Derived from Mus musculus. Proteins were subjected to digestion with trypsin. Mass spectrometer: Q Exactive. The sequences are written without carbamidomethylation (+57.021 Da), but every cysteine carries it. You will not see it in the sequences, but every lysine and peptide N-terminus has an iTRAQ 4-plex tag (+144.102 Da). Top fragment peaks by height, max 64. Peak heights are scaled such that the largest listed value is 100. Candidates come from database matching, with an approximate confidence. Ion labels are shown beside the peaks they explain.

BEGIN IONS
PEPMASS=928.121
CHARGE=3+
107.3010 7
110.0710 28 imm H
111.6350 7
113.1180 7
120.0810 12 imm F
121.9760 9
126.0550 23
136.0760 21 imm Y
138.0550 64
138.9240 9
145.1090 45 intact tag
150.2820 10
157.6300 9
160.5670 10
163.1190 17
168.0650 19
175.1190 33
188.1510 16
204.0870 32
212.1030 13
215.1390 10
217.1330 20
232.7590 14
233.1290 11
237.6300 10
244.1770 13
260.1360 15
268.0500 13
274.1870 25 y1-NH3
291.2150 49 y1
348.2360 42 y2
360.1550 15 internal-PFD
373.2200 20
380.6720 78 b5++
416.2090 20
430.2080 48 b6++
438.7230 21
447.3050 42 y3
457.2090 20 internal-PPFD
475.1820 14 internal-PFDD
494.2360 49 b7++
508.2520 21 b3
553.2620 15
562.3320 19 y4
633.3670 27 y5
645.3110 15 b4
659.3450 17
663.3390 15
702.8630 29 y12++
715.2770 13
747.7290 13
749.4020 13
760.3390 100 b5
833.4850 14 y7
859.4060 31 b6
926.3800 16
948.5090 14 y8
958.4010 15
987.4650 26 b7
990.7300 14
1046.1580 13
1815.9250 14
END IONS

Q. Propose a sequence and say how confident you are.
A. ESFHDVQYVEPPFDDSIADVGK (99%)

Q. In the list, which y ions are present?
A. y1, y2, y3, y4, y5, y7, y8 and y12.

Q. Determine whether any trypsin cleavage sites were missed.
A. None present.